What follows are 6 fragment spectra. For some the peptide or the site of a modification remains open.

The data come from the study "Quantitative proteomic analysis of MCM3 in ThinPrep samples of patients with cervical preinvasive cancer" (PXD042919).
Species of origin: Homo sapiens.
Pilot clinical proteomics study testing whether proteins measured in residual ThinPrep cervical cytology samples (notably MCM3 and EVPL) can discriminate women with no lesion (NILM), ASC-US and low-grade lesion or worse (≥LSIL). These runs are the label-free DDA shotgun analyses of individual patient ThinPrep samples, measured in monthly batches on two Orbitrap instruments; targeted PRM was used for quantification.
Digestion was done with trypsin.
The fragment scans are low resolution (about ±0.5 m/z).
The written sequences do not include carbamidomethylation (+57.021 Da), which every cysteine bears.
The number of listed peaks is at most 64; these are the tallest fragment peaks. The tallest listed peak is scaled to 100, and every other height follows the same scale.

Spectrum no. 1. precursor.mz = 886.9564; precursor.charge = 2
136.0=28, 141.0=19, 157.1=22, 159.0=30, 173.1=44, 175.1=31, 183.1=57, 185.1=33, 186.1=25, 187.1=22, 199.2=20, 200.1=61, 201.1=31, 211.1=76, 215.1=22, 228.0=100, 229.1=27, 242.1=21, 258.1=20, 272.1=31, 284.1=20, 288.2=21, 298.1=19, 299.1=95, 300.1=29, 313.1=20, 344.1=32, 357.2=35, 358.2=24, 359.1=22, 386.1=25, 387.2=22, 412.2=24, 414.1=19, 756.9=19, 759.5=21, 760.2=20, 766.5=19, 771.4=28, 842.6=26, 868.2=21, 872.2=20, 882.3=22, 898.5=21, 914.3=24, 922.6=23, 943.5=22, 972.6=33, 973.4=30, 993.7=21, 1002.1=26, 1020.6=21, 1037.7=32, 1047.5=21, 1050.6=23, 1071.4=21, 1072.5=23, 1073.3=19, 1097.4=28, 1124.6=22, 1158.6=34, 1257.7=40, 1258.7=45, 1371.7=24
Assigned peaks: none made
Interpretation: no confident match

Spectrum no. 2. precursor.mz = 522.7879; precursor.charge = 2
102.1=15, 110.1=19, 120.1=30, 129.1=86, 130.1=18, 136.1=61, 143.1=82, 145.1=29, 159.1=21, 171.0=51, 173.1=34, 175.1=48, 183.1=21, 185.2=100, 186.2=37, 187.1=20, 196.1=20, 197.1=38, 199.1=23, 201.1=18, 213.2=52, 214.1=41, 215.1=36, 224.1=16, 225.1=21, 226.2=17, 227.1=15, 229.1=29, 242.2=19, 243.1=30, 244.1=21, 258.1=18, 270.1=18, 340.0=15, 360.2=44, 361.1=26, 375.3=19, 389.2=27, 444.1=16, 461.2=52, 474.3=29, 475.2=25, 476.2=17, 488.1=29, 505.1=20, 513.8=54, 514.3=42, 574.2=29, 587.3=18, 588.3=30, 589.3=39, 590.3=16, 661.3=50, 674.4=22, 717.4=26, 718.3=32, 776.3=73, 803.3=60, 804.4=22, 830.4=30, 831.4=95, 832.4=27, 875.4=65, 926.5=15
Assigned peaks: none made
Interpretation: no peptide assigned

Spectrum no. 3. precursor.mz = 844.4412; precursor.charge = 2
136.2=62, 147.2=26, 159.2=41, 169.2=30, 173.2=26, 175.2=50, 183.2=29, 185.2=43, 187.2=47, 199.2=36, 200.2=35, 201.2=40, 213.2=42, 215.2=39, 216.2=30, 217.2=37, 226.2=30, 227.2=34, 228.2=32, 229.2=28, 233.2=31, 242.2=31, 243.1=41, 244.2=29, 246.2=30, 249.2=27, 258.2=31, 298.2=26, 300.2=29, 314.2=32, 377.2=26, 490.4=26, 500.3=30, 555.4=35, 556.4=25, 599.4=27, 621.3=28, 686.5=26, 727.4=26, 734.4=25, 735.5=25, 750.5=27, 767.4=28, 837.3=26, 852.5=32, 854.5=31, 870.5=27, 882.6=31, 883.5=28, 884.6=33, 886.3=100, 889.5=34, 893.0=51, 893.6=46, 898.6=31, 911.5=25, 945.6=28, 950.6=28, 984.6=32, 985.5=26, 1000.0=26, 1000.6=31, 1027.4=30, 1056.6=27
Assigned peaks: none made
Interpretation: none found

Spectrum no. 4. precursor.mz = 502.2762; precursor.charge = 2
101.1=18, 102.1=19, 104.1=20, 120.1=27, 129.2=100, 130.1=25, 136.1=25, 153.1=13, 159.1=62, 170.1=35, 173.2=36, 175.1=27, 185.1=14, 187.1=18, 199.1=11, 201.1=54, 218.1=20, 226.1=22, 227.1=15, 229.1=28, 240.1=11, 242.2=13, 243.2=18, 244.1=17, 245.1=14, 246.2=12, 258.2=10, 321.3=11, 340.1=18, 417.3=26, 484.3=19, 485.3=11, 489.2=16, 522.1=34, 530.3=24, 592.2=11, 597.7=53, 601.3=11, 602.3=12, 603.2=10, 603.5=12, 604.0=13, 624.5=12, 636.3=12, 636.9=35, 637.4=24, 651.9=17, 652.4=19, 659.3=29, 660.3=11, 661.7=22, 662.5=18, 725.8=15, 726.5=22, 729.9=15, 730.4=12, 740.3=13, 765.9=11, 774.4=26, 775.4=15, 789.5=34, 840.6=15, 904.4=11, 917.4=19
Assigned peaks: none made
Interpretation: unknown

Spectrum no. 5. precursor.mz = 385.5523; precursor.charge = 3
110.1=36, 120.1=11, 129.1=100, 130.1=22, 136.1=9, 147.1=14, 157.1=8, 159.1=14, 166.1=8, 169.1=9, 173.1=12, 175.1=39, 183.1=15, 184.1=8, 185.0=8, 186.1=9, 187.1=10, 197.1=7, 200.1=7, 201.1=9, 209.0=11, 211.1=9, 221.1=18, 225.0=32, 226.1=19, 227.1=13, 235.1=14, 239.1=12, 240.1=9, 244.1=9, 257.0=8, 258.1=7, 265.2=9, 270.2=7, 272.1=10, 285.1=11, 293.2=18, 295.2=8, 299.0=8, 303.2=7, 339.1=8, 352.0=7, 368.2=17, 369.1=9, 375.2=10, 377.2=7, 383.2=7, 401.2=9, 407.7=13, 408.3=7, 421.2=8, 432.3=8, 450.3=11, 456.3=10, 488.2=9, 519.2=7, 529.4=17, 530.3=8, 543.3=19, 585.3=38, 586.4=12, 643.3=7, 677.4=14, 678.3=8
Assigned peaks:
175.1  y1
110.1  imm(H)
677.4  y5
407.7  y6^2
285.1  y2-H2O or b7^3
120.1  imm(F)
450.3  y3
456.3  y7^2
244.1  b2
432.3  y3-H2O
339.1  y5^2
157.1  y1-H2O
678.3  y5 iso1
303.2  y2
Interpretation: DKPHNIFKR
Match confidence: fairly confident
Order taken from the database: D1-K2, N5-I6

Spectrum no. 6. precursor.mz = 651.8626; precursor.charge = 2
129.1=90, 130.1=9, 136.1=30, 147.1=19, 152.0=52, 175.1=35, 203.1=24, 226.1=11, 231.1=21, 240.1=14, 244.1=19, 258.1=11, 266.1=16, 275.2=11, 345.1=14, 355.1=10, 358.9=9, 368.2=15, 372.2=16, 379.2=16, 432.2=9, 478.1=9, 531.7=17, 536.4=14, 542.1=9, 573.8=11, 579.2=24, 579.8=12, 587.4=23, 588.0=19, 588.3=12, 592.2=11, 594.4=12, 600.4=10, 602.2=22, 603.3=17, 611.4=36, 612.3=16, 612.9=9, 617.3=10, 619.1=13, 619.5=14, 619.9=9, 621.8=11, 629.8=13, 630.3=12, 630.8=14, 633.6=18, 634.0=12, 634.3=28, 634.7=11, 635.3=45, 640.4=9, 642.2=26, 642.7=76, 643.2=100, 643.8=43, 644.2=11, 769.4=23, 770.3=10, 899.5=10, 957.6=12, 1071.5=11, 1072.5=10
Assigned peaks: none made
Interpretation: no reliable match